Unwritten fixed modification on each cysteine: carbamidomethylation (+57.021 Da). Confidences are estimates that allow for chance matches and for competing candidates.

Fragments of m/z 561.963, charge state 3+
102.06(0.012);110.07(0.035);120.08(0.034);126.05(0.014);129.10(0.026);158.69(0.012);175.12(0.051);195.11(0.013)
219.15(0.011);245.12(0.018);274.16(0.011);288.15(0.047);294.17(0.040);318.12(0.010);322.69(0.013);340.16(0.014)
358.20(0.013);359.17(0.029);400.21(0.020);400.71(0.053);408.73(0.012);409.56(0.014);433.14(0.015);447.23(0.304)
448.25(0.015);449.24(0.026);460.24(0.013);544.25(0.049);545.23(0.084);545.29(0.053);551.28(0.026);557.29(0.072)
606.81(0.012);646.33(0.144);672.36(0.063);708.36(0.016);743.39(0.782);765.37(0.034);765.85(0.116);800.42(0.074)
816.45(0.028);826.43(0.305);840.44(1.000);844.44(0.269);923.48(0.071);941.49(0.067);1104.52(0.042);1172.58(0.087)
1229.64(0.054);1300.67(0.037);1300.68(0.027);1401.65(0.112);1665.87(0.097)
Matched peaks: [(743.39, "y6"), (800.42, "y7"), (923.48, "b9-H2O"), (941.49, "b9"), (400.71, "y7^2"), (175.12, "y1"), (110.07, "H immonium"), (120.08, "F immonium"), (449.24, "y8^2")]
Candidates:
1. (pyro)-QYVRSVAPGFQHVGR (confidence 80%)
Precursor neutral mass: 1682.867 Da

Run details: The origin of the sample is Homo sapiens. DSP-crosslinked HCT116 lysates; antibody pull-down on protein G magnetic beads, on-column trypsin digestion, C18 StageTips; 50 cm PepMap column, 140 min gradient, Q Exactive Plus, data-dependent top-10 HCD; MaxQuant/Andromeda peak lists. Conditions of this sample: strain: HCT116; material: cells; treatment: DSP crosslinking; extract: immunoprecipitation, on-bead tryptic digest. Digested with trypsin. The experiment used Q Exactive Plus as its mass spectrometer. Multiply charged fragments may be listed at their singly charged m/z, since the data were charge-deconvoluted.